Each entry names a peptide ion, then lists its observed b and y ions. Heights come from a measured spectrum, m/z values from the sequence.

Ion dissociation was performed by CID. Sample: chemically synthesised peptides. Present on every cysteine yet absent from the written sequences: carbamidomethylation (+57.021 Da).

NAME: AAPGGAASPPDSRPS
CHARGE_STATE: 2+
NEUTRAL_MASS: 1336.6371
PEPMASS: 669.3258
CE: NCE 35
354.177 30 (b5)
425.214 30 (b6)
446.236 30 (y4)
496.251 60 (b7)
568.278 10 (b13++)
583.283 120 (b8)
598.289 1000 (y13++)
616.805 20 (b14++)
633.807 10 (y14++)
755.368 240 (y7)
842.400 100 (y8)
892.416 20 (b11)
913.437 40 (y9)
984.474 10 (y10)
1135.549 20 (b13)

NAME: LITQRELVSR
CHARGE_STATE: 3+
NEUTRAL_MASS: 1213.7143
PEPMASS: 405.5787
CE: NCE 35
227.175 90 (b2)
361.219 30 (y3)
371.216 40 (b6++)
380.227 10 (y6++)
427.758 20 (b7++)
444.257 20 (y7++)
494.780 1000 (y8++)
551.322 30 (y9++)

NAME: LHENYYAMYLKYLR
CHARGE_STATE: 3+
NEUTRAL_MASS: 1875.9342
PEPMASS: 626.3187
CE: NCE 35
251.150 218 (b2)
288.203 11 (y2)
346.726 23 (y5++)
380.193 57 (b3)
428.258 46 (y6++)
451.266 161 (y3)
494.236 57 (b4)
529.297 34 (y8++)
579.361 195 (y4)
593.255 23 (b9++)
610.828 80 (y9++)
657.299 34 (b5)
692.445 207 (y5)
749.382 299 (y11++)
795.376 34 (b12++)
813.903 1000 (y12++)
820.362 23 (b6)
855.509 103 (y6)
882.432 69 (y13++)
891.400 80 (b7)
986.549 57 (y7)
1022.440 69 (b8)
1057.586 57 (y8)
1185.503 46 (b9)
1220.650 23 (y9)
1298.587 23 (b10)

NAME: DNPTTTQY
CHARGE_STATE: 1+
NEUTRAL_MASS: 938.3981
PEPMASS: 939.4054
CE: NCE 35
310.140 30 (y2)
411.187 80 (y3)
428.178 60 (b4)
512.235 110 (y4)
529.225 290 (b5)
613.283 40 (y5)
630.273 170 (b6)
710.336 1000 (y6)
758.332 620 (b7)
824.378 40 (y7)

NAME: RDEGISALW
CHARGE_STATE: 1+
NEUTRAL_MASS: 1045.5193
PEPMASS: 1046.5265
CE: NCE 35
401.178 590 (b3)
458.199 80 (b4)
476.250 30 (y4)
571.283 130 (b5)
589.334 50 (y5)
658.315 200 (b6)
729.353 410 (b7)
775.398 20 (y7)
842.437 1000 (b8)
890.425 10 (y8)

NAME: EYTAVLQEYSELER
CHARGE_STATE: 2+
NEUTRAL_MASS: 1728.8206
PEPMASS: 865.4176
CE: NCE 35
293.113 10 (b2)
304.162 50 (y2)
394.161 30 (b3)
417.246 130 (y3)
465.198 50 (b4)
546.288 430 (y4)
564.266 170 (b5)
583.788 20 (y9++)
633.320 380 (y5)
677.350 180 (b6)
719.365 120 (y12++)
796.384 400 (y6)
800.896 50 (y13++)
805.409 110 (b7)
925.426 470 (y7)
934.452 130 (b8)
1053.485 720 (y8)
1097.515 130 (b9)
1166.569 1000 (y9)
1184.547 80 (b10)
1265.637 190 (y10)
1313.590 50 (b11)
1336.674 80 (y11)
1426.674 50 (b12)
1437.722 30 (y12)
1555.716 80 (b13)

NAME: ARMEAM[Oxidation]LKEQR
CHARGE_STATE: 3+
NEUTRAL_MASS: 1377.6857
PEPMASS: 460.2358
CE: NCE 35
280.661 100 (y4++)
303.178 800 (y2)
337.203 200 (y5++)
353.654 200 (b6++)
410.721 100 (y6++)
432.220 1000 (y3)
446.239 500 (y7++)
488.229 500 (b4)
510.761 200 (y8++)
538.765 500 (b9++)
559.266 300 (b5)
560.315 600 (y4)
576.281 300 (y9++)
673.399 300 (y5)
706.301 300 (b6)
819.385 300 (b7)